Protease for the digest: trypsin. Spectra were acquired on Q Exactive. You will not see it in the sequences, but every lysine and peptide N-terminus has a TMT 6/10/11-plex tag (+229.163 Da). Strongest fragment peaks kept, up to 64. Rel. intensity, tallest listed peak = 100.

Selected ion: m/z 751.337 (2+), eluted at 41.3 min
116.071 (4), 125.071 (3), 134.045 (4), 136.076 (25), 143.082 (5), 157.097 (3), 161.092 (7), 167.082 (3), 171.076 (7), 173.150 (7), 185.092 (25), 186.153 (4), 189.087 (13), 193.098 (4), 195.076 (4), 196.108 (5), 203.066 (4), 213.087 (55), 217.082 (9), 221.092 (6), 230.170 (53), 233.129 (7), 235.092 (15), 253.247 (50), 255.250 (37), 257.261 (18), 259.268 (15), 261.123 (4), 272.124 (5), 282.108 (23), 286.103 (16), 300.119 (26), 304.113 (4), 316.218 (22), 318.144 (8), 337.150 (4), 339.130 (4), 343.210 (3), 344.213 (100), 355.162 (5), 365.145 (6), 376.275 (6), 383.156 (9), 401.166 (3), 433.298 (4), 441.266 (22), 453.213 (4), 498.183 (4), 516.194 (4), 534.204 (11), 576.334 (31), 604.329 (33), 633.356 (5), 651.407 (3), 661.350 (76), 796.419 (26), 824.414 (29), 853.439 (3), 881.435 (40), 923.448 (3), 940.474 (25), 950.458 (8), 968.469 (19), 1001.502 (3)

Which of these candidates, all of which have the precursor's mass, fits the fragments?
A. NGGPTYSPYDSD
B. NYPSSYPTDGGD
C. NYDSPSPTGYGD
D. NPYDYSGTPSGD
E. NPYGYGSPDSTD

Option E, NPYGYGSPDSTD.

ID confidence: 99%
Explained peaks: 134.045 is y1, 235.092 is y2, 534.204 is y5, 344.213 is b1, 441.266 is b2, 604.329 is b3, 661.350 is b4, 824.414 is b5, 881.435 is b6, 968.469 is b7, 217.082 is y2-H2O, 304.113 is y3-H2O, 516.194 is y5-H2O, 950.458 is b7-H2O, 316.218 is a1, 576.334 is a3, 633.356 is a4, 796.419 is a5, 853.439 is a6, 940.474 is a7, 157.097 is int SP-CO, 161.092 is int ST-CO, 167.082 is int SP-H2O, 171.076 is int ST-H2O, 185.092 is int SP, 189.087 is int ST, 193.098 is int YG-CO, 203.066 is int DS, 213.087 is int PD, 221.092 is int YG, 233.129 is int PY-CO, 261.123 is int PY, 282.108 is int SPD-H2O, 300.119 is int SPD, 318.144 is int PYG, 365.145 is int GYGS, 401.166 is int PDST, 136.076 is immonium Y, 230.170 is cleaved tag